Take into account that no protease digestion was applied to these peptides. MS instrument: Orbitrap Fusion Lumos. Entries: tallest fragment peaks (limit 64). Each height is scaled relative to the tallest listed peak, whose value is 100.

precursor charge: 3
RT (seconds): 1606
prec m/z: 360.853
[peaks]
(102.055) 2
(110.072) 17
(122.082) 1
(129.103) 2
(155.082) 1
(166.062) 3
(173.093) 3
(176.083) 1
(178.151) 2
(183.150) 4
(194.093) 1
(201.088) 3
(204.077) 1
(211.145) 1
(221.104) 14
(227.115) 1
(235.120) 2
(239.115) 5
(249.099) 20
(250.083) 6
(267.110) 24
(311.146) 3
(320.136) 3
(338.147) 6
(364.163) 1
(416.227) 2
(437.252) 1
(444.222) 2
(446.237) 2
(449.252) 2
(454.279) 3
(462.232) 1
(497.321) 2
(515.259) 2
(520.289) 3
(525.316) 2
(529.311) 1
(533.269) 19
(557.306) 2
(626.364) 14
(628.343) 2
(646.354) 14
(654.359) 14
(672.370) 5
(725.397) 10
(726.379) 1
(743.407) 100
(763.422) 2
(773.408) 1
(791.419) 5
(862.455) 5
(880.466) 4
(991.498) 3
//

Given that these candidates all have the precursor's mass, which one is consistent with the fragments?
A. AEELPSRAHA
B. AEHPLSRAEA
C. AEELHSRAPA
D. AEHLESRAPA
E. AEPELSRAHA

The answer is AEHPLSRAEA, option B. How many b and y ions does each candidate match? 4 for A, 10 for B, 3 for C, 5 for D and 5 for E.

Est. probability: 0.99
Peaks accounted for: 446.237 -> y4, 533.269 -> y5, 646.354 -> y6, 743.407 -> y7, 880.466 -> y8, 201.088 -> b2, 338.147 -> b3, 791.419 -> b7, 862.455 -> b8, 991.498 -> b9, 515.259 -> y5-H2O, 628.343 -> y6-H2O, 725.397 -> y7-H2O, 726.379 -> y7-NH3, 320.136 -> b3-H2O, 773.408 -> b7-H2O, 173.093 -> a2, 763.422 -> a7, 183.150 -> internal-PL-CO, 211.145 -> internal-PL, 235.120 -> internal-HP, 239.115 -> internal-EH-CO, 249.099 -> internal-EH-H2O, 267.110 -> internal-EH, 364.163 -> internal-EHP, 444.222 -> internal-SRAE, 454.279 -> internal-PLSR, 525.316 -> internal-PLSRA, 654.359 -> internal-PLSRAE, 102.055 -> imm E, 110.072 -> imm H